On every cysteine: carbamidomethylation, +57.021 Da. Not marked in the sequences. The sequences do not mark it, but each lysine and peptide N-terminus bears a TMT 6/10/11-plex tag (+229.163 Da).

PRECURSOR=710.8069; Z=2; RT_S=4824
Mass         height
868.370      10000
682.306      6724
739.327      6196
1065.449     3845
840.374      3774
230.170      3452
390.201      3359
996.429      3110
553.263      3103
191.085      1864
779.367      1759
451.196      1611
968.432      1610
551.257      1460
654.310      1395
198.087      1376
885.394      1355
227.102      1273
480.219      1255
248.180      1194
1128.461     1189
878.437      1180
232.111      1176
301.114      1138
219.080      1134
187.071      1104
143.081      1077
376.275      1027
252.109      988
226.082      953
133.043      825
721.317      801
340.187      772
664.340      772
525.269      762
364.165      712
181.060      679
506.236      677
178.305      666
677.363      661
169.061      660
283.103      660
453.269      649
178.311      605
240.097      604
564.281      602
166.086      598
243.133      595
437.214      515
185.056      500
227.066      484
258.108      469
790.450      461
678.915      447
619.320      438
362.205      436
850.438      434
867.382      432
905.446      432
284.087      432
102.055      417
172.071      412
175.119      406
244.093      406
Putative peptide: CYEGEQCVF - 99%
Modifications: only the fixed ones
Chemical formula: C58[13C]4H90N13[15N]O20S2
Calculated mass: 1419.6002 Da
Error: -0.7 ppm
Cleavages seen: 7 of 8
Protein: Ly6/PLAUR domain-containing protein 8 (Lypd8, Q9D7S0)
Neutral mass: 1419.599 Da
Peak labels:
m/z 102.055: imm(E)
m/z 133.043: imm(C(cam))
m/z 166.086: y1
m/z 169.061: internal EG-H2O
m/z 187.071: internal EG
m/z 230.170: tag ion
m/z 240.097: internal EQ-H2O
m/z 258.108: internal EQ
m/z 362.205: a1
m/z 390.201: b1
m/z 525.269: a2
m/z 553.263: b2
m/z 654.310: a3
m/z 682.306: b3
m/z 721.317: b4-H2O
m/z 739.327: b4
m/z 840.374: a5
m/z 868.370: b5
m/z 968.432: a6
m/z 996.429: b6

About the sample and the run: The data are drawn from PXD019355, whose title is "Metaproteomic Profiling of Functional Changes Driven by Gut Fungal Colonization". In terms of species, the sample is from Mus musculus. Jejunal tissue lysed by bead-beating, trypsin digested, TMT 6-plex labelled, C18 nanoLC 120 min gradient, Orbitrap Fusion Lumos with MS2 and MS3 (SPS) acquisition. Sample details: material: jejunal tissue. Protease for the digest: trypsin. Setup: Orbitrap Fusion Lumos, HCD.